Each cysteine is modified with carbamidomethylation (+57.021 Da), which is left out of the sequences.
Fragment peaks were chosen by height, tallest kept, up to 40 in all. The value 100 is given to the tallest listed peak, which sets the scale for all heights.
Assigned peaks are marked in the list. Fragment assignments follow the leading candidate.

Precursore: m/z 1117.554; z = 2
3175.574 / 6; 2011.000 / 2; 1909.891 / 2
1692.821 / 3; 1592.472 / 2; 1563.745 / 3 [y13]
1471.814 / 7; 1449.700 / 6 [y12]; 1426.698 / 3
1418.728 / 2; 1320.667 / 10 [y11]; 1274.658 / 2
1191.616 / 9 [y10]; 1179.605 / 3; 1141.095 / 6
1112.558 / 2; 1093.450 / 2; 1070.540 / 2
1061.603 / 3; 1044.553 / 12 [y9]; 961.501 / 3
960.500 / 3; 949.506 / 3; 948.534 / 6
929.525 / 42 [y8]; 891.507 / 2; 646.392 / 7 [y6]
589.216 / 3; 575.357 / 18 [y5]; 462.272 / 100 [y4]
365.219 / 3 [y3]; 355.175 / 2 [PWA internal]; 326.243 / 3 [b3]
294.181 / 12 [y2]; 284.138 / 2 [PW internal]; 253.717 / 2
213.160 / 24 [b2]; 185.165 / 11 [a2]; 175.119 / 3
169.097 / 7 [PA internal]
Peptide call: LVLTDENEEFDPWALPAFK
Conf.: high
Elemental formula: C105H152N22O32 | Calculated monoisotopic mass: 2233.0943 Da | Intensity explained: 79% | Bonds covered: 13 of 18 | From protein: Uncharacterized protein (NEMVEDRAFT_v1g238016, A7RG57) | Protein positions: 41-59 | Precursor neutral mass: 2233.093 Da

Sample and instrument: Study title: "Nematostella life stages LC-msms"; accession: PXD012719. In terms of species, the sample is from Nematostella vectensis. Protease used: trypsin. The instrument was Q Exactive. Fragment m/z values are singly charged equivalents where a charge could be assigned, and as recorded otherwise.